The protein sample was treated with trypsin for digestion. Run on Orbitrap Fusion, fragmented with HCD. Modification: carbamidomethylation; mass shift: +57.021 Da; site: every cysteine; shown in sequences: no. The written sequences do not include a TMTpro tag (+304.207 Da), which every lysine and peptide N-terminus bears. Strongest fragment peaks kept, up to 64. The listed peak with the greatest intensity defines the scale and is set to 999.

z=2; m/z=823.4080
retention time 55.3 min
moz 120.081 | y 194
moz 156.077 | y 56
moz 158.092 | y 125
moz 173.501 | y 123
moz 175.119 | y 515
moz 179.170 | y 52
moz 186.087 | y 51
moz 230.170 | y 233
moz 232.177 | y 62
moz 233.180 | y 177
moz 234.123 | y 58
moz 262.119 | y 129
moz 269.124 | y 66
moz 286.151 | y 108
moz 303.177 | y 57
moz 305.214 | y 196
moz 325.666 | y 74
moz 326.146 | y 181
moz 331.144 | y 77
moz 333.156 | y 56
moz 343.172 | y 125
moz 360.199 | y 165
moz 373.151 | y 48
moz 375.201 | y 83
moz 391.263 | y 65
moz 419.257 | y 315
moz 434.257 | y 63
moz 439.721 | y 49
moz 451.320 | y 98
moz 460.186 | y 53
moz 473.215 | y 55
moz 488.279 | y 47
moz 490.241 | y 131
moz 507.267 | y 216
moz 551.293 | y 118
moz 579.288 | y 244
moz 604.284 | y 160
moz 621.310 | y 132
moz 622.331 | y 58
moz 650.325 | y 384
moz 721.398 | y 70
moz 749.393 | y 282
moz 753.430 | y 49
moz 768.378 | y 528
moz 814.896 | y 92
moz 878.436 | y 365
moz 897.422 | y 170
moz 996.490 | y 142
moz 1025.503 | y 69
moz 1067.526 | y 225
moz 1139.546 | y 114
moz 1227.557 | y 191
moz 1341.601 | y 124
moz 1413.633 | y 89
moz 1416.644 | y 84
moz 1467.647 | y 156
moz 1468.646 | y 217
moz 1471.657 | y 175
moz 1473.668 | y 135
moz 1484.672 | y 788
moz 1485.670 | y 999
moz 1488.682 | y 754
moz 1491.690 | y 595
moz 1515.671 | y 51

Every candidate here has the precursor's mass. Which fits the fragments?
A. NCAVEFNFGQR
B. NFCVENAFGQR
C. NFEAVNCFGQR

A, i.e. NCAVEFNFGQR.

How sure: confident
What each peak is:
120.08 imm. F
158.09 y_1-NH3
175.12 y_1
186.09 internal GQ
234.12 internal FN-CO
262.12 internal FN
286.15 y_2-NH3
303.18 y_2
305.21 tag ion
331.14 internal CAV
333.16 internal FGQ
343.17 y_3-NH3
360.20 y_3
391.26 a_1
419.26 b_1
460.19 internal CAVE
490.24 y_4-NH3
507.27 y_4
551.29 a_2
579.29 b_2
604.28 y_5-NH3
621.31 y_5
622.33 a_3
650.33 b_3
721.40 a_4
749.39 b_4
768.38 y_6
814.90 prec-NH3++
878.44 b_5
897.42 y_7
996.49 y_8
1025.50 b_6
1067.53 y_9
1139.55 b_7
1227.56 y_10